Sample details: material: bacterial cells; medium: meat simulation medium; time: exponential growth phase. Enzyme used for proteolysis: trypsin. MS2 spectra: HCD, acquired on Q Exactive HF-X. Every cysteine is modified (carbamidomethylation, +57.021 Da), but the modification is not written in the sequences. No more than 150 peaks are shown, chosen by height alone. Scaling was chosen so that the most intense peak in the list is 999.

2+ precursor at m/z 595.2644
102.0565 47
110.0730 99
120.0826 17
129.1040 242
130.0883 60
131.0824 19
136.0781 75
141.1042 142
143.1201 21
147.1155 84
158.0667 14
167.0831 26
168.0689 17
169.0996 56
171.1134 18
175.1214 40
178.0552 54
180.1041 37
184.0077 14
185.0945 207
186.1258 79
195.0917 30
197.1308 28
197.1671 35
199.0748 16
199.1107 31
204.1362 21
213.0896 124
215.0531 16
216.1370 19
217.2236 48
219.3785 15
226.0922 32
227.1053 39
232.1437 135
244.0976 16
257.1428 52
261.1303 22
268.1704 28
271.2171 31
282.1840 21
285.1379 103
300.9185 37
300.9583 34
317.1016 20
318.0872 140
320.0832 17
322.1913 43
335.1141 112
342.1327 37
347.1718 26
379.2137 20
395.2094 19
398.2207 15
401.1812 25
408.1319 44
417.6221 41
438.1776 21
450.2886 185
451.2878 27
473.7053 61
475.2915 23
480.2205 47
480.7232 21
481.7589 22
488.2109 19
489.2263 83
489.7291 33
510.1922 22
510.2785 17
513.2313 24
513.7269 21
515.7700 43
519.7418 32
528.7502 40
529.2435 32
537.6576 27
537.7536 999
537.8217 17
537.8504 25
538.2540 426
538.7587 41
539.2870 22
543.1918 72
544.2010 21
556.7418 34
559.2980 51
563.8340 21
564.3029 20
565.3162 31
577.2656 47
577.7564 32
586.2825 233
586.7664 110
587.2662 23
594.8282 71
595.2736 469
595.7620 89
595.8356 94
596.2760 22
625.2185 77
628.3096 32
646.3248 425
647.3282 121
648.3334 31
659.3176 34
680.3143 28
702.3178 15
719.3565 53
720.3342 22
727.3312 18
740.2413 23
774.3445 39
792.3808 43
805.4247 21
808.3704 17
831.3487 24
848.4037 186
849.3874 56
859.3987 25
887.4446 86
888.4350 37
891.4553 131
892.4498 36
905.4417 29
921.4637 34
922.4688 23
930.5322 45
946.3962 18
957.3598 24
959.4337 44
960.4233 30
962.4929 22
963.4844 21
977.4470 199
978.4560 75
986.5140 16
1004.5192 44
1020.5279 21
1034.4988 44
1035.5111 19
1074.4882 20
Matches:
  DPEN(-nh3)GEDFRK, 0.60
  another sequence or form, 0.40
Measured neutral mass: 1188.514 Da
Peaks accounted for: E immonium = 102.0565 | F immonium = 120.0826 | y1-H2O+ = 129.1040 | y1-NH3+ = 130.0883 | y1+ = 147.1155 | a2+ = 185.0945 | b2+ = 213.0896 | b3+ = 342.1327 | y3+ = 450.2886 | y3+ 13C = 451.2878 | y8-H2O++ = 480.2205 | y8-H2O++ 13C = 480.7232 | y8++ = 489.2263 | y8++ 13C = 489.7291 | internal PEN(-nh3)GE = 510.1922 | y9-H2O++ = 528.7502 | y9-NH3++ = 529.2435 | y9++ = 537.7536 | y9++ 13C = 538.2540 | y9++ 13C2 = 538.7587 | y4+ = 565.3162 | b6+ = 625.2185 | b7+ = 740.2413 | y7+ = 848.4037 | y8-H2O+ = 959.4337 | y8-NH3+ = 960.4233 | y8+ = 977.4470 | y8+ 13C = 978.4560